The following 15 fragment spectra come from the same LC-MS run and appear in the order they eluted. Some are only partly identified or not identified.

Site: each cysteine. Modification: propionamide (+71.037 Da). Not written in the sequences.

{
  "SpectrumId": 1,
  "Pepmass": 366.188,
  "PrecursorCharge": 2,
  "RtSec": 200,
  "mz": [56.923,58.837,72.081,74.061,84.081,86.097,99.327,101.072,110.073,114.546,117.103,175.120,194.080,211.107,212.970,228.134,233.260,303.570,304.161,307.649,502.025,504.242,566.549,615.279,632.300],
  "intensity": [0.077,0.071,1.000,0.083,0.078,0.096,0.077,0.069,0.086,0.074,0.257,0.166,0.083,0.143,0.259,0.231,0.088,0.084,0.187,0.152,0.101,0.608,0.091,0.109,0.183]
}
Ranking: none found
Observed mass: 730.361 Da

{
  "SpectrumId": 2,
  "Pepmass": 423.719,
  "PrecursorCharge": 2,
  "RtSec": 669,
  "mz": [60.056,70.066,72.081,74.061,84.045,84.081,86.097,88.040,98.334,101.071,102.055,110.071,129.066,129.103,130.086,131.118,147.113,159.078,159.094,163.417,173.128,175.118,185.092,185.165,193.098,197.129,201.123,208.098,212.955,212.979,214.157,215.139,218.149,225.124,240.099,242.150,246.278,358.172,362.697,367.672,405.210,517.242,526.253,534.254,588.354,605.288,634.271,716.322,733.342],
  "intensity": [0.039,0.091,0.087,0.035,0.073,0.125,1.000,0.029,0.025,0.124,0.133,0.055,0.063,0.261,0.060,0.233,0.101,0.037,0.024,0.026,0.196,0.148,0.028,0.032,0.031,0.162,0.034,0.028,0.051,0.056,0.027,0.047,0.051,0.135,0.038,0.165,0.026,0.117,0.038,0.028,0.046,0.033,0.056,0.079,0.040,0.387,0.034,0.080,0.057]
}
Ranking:
1. LQAETER | 85%
Bond coverage: 5 of 6
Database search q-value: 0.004
Observed mass: 845.423 Da
Residues whose order the peaks leave open: T5-E6
Peaks accounted for: y1 175.118; y3 405.210; y4 534.254; y5 605.288; y6 733.342; b2 242.150; y6-17 716.322; y6-18^2+ 358.172; b2-17 225.124; b5-17 526.253; a2 214.157; imm. T 74.061; imm. E-18 84.045; imm. L/I 86.097; imm. Q 101.071; imm. E 102.055

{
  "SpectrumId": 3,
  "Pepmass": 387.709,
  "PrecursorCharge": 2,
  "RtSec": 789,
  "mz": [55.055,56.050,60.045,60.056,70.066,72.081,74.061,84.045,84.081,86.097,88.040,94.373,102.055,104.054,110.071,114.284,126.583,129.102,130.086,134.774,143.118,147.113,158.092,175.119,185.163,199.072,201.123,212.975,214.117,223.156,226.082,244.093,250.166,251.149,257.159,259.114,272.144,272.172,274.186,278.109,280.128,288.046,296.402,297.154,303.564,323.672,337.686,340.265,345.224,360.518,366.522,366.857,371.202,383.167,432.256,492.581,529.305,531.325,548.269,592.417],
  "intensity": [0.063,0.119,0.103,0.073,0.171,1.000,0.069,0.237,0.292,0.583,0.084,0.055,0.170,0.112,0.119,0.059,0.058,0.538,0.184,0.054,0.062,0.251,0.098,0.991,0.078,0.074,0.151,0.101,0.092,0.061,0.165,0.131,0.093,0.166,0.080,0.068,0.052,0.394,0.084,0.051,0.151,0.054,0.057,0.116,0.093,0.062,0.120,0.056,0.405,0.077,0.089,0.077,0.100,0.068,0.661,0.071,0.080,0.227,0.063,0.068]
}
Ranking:
1. ENVSAVR | 85%
Bond coverage: 5 of 6
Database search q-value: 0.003
From protein: Sodium/hydrogen exchanger (SLC9A3, F1MU00)
Position in protein: 592-598
Observed mass: 773.403 Da
Residues whose order the peaks leave open: E1-N2
Peaks accounted for: y1 175.119; y2 274.186; y3 345.224; y4 432.256; y5 531.325; b2 244.093; y1-17 158.092; y2-17 257.159; b2-18 226.082; a1 102.055; imm. S 60.045; imm. V 72.081; imm. E-18 84.045

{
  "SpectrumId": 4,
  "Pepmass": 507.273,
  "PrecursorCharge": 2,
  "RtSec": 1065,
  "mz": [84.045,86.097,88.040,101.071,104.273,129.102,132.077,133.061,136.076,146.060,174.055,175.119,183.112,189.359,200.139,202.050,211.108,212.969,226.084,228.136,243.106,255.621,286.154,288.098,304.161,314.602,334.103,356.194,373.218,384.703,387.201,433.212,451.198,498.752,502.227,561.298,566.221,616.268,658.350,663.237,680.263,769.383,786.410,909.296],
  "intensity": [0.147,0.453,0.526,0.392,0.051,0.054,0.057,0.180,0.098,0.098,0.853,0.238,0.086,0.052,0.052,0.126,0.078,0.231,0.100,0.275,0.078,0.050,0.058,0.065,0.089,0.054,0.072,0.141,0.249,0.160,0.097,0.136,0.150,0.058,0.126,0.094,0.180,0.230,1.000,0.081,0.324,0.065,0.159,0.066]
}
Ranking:
1. LNQPSTPTR | 85%
Bond coverage: 5 of 8
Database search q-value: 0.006
From protein: Dual specificity mitogen-activated protein kinase kinase 2 (MAP2K2, Q17QH2)
Position in protein: 389-397
Observed mass: 1012.531 Da
Residues whose order the peaks leave open: L1-N2, S5-T6, P7-T8
Peaks accounted for: y1 175.119; y3 373.218; y5 561.298; y6 658.350; y7 786.410; b2 228.136; b3 356.194; y7-17 769.383; y7-18^2+ 384.703; b2-17 211.108; a2 200.139; imm. Q-17 84.045; imm. L/I 86.097; imm. Q 101.071

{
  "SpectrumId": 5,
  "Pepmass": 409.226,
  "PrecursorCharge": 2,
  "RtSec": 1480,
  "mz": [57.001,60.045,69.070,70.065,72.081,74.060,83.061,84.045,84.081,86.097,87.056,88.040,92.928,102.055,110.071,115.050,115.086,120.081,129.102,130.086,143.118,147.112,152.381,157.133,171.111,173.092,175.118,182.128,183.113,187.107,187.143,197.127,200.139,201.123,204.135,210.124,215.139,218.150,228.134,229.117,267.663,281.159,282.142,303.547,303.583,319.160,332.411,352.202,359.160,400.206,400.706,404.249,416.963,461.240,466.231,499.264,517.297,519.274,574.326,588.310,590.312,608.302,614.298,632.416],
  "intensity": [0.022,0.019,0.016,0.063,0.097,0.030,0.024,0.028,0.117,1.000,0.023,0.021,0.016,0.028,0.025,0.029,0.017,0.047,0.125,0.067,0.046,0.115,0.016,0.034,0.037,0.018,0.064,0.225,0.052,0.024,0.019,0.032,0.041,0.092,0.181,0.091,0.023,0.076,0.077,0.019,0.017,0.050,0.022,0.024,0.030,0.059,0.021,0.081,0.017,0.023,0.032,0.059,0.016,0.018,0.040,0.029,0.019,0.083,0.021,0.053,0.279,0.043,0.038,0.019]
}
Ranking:
1. GGIADSVAK | 85%
Bond coverage: 6 of 8
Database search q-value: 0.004
From protein: RAB3 GTPase activating non-catalytic protein subunit 2 (RAB3GAP2, A0AAA9T768)
Position in protein: 939-947
Observed mass: 816.437 Da
Residues whose order the peaks leave open: S6-V7
Peaks accounted for: y1 147.112; y2 218.150; y4 404.249; y5 519.274; y6 590.312; y7^2+ 352.202; b2 115.050; b3 228.134; y1-18 129.102; y1-17 130.086; y2-17 201.123; b3-18 210.124; b4-18 281.159; a2 87.056; a3 200.139; prec-17^2+ 400.706; internal-GI-28 143.118; internal-GI 171.111; internal-SV 187.107; imm. S 60.045; imm. V 72.081; imm. K-17 84.081; imm. L/I 86.097; imm. D 88.040

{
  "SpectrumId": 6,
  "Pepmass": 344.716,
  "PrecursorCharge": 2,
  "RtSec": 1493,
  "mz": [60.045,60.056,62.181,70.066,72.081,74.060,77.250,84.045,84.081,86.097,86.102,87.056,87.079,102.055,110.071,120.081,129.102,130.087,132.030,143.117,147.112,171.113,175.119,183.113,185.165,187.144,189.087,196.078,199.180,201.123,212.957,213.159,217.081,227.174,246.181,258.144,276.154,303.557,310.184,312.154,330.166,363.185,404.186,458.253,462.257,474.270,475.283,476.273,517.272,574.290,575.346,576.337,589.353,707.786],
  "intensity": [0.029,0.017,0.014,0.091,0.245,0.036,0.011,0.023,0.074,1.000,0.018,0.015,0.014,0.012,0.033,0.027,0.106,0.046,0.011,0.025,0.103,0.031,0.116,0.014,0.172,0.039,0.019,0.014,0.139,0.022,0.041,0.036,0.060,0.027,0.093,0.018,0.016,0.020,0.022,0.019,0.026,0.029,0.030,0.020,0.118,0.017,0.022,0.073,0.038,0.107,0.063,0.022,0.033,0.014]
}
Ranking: none found
Observed mass: 687.417 Da

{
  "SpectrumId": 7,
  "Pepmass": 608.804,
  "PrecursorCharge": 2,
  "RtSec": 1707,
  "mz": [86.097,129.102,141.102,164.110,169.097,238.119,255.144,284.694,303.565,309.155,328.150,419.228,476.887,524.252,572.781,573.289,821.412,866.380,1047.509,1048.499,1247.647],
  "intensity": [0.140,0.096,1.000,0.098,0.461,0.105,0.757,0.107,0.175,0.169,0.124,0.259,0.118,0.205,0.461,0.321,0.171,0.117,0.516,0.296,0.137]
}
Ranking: not identified
Observed mass: 1215.593 Da

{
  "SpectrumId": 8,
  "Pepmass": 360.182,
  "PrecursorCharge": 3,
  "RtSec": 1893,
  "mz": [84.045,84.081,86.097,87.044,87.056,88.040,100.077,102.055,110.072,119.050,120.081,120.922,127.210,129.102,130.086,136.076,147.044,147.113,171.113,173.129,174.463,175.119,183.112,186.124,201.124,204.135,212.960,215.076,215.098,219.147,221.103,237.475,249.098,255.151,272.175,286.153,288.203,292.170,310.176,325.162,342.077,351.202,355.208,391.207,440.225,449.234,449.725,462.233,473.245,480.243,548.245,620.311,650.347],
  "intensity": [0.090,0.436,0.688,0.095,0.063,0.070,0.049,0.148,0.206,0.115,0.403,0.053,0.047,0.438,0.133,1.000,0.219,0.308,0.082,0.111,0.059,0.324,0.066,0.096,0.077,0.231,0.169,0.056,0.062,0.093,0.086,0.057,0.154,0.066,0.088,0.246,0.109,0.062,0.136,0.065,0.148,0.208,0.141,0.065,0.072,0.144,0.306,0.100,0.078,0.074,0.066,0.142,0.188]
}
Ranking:
1. YQHGLEFGK | 85%
Bond coverage: 5 of 8
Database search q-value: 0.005
From protein: N-alpha-acetyltransferase 25, NatB auxiliary subunit (NAA25, E1BDV7)
Position in protein: 446-454
Observed mass: 1077.524 Da
Residues whose order the peaks leave open: Y1-H3, G4-L5
Peaks accounted for: y1 147.113; y2 204.135; y3 351.202; y4 480.243; y6 650.347; b3^2+ 215.098; y1-18 129.102; y1-17 130.086; y2-18 186.124; y4-18 462.233; y8-18^2+ 449.234; y8-17^2+ 449.725; internal-GL 171.113; imm. E-18 84.045; imm. K-17 84.081; imm. L/I 86.097; imm. E 102.055; imm. H 110.072; imm. F 120.081; imm. Y 136.076

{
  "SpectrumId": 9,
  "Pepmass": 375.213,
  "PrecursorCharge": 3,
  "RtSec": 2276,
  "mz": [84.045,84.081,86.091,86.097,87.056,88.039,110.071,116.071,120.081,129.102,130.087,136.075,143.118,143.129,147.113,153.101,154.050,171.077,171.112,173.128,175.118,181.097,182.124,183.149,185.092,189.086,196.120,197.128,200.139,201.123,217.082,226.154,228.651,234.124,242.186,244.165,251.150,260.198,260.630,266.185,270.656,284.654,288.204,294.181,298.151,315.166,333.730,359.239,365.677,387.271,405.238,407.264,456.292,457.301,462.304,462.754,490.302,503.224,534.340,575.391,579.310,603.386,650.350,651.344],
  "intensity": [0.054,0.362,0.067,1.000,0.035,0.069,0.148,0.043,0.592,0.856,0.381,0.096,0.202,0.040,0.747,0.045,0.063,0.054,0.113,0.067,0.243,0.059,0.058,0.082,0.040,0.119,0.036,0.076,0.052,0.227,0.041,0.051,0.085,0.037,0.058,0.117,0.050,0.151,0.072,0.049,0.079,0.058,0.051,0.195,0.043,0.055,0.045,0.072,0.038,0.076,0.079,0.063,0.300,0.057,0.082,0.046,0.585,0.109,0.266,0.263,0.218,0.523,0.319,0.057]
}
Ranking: none found
Observed mass: 1122.617 Da

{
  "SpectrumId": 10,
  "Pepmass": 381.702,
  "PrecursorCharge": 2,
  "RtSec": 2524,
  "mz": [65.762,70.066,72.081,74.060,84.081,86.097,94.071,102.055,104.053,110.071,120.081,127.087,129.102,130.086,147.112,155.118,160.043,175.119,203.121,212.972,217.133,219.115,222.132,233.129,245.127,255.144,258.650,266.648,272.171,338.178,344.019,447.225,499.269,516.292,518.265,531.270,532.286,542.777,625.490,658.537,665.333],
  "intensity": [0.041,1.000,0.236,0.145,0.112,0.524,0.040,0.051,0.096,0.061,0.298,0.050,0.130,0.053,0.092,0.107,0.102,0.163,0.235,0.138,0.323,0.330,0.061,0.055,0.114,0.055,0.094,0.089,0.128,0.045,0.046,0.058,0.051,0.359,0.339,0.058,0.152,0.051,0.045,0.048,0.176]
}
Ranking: none found
Observed mass: 761.389 Da

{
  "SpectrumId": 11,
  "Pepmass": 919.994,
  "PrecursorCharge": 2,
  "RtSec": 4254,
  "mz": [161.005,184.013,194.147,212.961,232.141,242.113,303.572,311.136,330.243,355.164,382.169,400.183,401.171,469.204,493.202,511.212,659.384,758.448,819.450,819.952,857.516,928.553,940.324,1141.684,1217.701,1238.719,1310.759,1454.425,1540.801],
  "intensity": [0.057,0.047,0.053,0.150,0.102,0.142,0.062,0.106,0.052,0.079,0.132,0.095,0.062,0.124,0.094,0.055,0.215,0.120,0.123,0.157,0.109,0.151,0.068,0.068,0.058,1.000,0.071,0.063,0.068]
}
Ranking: none found
Observed mass: 1837.973 Da

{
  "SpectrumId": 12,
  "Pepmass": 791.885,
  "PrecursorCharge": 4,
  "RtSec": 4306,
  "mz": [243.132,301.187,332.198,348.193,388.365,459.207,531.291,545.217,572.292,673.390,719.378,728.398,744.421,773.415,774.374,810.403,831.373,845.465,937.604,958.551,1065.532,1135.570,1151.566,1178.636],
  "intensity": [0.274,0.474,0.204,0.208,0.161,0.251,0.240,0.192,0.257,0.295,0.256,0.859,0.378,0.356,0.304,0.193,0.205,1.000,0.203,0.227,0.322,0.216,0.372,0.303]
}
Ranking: no peptide assigned
Observed mass: 3163.511 Da

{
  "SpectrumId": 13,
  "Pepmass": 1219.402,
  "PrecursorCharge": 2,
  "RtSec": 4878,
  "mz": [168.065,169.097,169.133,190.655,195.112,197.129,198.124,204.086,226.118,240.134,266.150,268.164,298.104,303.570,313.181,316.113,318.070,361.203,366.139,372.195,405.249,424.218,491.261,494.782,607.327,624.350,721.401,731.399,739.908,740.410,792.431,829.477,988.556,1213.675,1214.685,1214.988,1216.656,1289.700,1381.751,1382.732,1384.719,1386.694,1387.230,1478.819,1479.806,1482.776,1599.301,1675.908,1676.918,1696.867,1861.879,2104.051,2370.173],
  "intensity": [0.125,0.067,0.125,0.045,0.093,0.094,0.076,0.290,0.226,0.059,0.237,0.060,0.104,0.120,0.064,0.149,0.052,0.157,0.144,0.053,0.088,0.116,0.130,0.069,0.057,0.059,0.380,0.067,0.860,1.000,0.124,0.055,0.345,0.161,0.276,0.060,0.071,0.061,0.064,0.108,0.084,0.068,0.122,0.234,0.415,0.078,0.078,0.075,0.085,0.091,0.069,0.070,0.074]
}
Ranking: not identified
Observed mass: 2436.789 Da

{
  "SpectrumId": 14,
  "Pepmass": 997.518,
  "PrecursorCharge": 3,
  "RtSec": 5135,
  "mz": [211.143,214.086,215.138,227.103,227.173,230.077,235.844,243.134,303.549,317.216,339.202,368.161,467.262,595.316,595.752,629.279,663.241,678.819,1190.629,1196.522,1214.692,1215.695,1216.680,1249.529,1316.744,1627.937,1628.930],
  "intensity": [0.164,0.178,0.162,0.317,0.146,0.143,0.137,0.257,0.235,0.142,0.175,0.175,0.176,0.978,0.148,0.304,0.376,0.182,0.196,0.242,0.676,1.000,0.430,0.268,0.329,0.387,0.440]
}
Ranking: no peptide assigned
Observed mass: 2989.532 Da

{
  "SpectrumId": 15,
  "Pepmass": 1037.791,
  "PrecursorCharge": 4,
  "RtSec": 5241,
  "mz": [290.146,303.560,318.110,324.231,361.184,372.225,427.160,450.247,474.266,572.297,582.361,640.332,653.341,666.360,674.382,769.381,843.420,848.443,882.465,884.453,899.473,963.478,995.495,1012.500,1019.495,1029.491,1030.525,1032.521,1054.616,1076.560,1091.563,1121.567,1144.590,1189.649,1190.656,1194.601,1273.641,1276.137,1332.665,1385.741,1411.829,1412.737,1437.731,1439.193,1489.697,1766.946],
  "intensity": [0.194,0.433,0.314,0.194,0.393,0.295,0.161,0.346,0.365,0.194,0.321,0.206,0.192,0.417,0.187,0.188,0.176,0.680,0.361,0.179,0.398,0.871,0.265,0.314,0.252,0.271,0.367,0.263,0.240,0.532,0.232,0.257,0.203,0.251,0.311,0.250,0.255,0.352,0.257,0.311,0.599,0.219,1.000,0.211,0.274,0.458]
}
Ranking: no reliable match
Observed mass: 4147.135 Da

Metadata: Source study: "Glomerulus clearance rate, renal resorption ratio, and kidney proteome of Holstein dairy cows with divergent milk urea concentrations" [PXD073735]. Biological source: Bos taurus. Conditions of this sample: strain: German Holstein; material: kidney cortex and medulla; medium: total mixed ration, 15% crude protein. The protease used was trypsin. Recorded on Q Exactive HF.